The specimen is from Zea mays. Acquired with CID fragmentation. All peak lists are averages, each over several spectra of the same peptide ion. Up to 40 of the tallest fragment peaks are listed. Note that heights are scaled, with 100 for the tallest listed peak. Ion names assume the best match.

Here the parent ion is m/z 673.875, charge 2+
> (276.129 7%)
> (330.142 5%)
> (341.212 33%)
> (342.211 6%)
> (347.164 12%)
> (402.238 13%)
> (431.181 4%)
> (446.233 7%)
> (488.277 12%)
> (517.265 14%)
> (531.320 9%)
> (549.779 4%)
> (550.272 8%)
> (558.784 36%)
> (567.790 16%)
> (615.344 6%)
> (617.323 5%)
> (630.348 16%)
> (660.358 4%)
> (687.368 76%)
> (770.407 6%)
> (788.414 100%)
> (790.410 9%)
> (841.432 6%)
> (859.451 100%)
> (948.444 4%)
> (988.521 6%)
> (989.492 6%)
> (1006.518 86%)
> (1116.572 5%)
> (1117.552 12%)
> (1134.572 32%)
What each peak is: 402.238 = y3 +NIR | 517.265 = y4 +D | 630.348 = y5 +I | 687.368 = y6 +G | 788.414 = y7 +T | 859.451 = y8 +A | 1006.518 = y9 +F | 1134.572 = y10 +Q | 567.790 = y10++ | 617.323 = y11++ +V | 341.212 = b3 +LVQ | 488.277 = b4 +F | 660.358 = b6 +AT | 770.407 = y7-H2O | 841.432 = y8-H2O | 989.492 = y9-NH3 | 1116.572 = y10-H2O | 1117.552 = y10-NH3 | 558.784 = y10-H2O++ | 276.129 = internal QF | 347.164 = internal QFA | 446.233 = internal VQFA | 342.211 = b3 13C
Match: LVQFATGIDNIR - very strong, 99%
Chemical formula: C60H99N17O18; Matched intensity: 92%; Stretches of unproven order: N10-R12